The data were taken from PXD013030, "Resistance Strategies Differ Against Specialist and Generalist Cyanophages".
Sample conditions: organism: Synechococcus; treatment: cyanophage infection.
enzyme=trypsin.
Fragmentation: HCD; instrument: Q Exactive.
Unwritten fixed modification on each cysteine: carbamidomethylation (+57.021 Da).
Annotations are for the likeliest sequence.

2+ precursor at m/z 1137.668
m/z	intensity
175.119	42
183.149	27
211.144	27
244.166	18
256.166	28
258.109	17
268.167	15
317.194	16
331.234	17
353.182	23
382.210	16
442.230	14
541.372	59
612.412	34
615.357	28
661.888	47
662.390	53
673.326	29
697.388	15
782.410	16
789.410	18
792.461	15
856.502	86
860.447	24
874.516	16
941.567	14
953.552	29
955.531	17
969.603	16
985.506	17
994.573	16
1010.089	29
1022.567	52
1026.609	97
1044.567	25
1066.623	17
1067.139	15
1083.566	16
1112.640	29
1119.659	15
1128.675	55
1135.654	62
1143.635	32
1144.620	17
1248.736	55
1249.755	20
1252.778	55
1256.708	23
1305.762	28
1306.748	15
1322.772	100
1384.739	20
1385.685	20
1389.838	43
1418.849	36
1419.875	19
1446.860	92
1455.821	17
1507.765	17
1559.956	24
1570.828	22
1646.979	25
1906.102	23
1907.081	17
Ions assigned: 175.119: y1 +R | 317.194: y3 +AA | 615.357: y6 +QGL | 856.502: y9 +GAI | 1026.609: y11 +GI | 1252.778: y13 +II | 1389.838: y14 +H | 1446.860: y15 +G | 1559.956: y16 +L | 1646.979: y17 +S | 874.516: y18++ +T | 1906.102: y20 +GT | 953.552: y20++ | 1010.089: y21++ +L | 1066.623: y22++ +L | 256.166: b3 +AAL | 1022.567: b11 | 1135.654: b12 +I | 1248.736: b13 +I | 1305.762: b14 +G | 1418.849: b15 +I | 697.388: b8-H2O | 994.573: a11 | 1128.675: precursor-H2O++
Proposed sequence: AALLGTTSLGHIIGIGAIQGLAAR
Confidence in the match: very high
Formula: C101H176N30O29; Monoisotopic mass: 2273.3219 Da; Explained intensity: 50%; Cleavages seen: 16 of 23; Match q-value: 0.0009; Precursor neutral mass: 2273.321 Da; Termini: one end was not made by the enzyme; Residues whose order the peaks leave open: G5-T6, G16-I18, Q19-L21